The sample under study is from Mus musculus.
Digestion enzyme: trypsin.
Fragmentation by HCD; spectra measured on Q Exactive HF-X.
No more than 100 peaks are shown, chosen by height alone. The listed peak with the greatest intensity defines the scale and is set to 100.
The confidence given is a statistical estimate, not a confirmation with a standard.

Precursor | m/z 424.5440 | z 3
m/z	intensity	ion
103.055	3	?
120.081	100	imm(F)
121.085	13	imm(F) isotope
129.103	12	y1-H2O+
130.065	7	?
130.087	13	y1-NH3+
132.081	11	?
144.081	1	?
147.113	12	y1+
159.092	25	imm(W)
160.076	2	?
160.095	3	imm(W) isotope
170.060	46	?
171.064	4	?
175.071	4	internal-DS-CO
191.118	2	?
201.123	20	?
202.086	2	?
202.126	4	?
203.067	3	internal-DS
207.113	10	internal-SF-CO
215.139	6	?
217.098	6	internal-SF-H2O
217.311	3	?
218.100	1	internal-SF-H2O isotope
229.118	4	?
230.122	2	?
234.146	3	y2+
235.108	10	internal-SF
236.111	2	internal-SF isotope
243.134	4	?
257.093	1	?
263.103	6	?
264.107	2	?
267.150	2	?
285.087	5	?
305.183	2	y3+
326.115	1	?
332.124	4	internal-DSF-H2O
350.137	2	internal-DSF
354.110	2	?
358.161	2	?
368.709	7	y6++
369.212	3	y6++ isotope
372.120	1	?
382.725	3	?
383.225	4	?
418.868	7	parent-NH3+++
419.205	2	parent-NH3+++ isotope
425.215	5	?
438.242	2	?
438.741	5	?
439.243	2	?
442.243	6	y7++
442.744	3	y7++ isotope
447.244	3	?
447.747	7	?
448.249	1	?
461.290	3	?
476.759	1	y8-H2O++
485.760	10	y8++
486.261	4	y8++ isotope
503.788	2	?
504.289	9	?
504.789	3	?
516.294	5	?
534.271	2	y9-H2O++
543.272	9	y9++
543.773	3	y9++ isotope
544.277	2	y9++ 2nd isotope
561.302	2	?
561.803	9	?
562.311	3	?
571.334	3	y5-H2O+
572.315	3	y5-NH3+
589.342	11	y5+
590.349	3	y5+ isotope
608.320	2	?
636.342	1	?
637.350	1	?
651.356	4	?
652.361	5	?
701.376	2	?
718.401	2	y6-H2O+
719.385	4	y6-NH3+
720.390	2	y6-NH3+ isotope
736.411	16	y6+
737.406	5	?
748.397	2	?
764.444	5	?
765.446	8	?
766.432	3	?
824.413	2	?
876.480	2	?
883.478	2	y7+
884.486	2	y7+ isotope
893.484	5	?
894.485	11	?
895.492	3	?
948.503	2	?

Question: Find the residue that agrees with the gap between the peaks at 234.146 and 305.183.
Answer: A difference of 71.037 is observed; it matches alanine (A), residue mass 71.037.

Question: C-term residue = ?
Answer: Residue: lysine (K).

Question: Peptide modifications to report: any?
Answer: Modifications to report: none.

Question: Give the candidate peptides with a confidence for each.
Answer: WDSFFQRASK
Probability correct: 99%

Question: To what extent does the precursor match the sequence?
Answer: The m/z calculates to 424.5438, so the error is +0.5 ppm.

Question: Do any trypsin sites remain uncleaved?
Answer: After R7; 1 in total.